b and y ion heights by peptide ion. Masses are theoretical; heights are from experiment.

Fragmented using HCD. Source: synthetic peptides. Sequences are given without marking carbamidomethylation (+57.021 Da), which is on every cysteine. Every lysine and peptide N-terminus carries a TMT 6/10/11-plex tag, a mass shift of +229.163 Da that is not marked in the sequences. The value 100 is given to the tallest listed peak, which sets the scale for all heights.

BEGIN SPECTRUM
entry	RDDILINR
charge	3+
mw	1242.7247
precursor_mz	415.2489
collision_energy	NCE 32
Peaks
(308.666, 100) <b3++>
(628.414, 62) <y5>
(515.330, 49) <y4>
(175.119, 24) <y1>
(402.246, 23) <y3>
(421.750, 20) <b5++>
(251.153, 11) <b2++>
(365.208, 11) <b4++>
(289.162, 8) <y2>
(743.441, 8) <y6>
(535.314, 7) <b7++>
(842.493, 7) <b5>
(478.292, 5) <b6++>
(193.639, 3) <b1++>
(616.325, 3) <b3>
(858.468, 3) <y7>
(386.271, 2) <b1>
(729.409, 2) <b4>
END SPECTRUM

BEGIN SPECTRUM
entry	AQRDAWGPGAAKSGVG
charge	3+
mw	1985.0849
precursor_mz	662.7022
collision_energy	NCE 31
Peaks
(350.701, 100) <b4++>
(486.787, 50) <y9++>
(507.770, 50) <b7++>
(479.259, 25) <b6++>
(515.298, 25) <y10++>
(620.325, 25) <b10++>
(747.456, 25) <y6>
END SPECTRUM

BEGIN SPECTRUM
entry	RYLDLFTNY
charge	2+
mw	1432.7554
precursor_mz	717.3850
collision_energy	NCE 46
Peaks
(389.226, 100) <b4++>
(777.446, 59) <b4>
(386.271, 11) <b1>
(662.419, 8) <b3>
(890.530, 8) <b5>
(445.768, 6) <b5++>
(182.081, 4) <y1>
(549.335, 4) <b2>
(519.303, 3) <b6++>
(1037.598, 2) <b6>
(296.124, 1) <y2>
END SPECTRUM

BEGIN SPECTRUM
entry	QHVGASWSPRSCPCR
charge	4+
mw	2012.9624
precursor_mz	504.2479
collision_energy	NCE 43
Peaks
(358.229, 100) <b1>
(495.288, 90) <b2>
(175.119, 58) <y1>
(710.814, 51) <y12++>
(248.147, 27) <b2++>
(326.192, 20) <b4++>
(646.785, 15) <y10++>
(432.202, 13) <y3>
(466.713, 12) <y7++>
(603.269, 11) <y9++>
(510.229, 10) <y8++>
(679.265, 9) <y5>
(760.348, 8) <y13++>
(682.303, 7) <y11++>
(668.360, 6) <b10++>
END SPECTRUM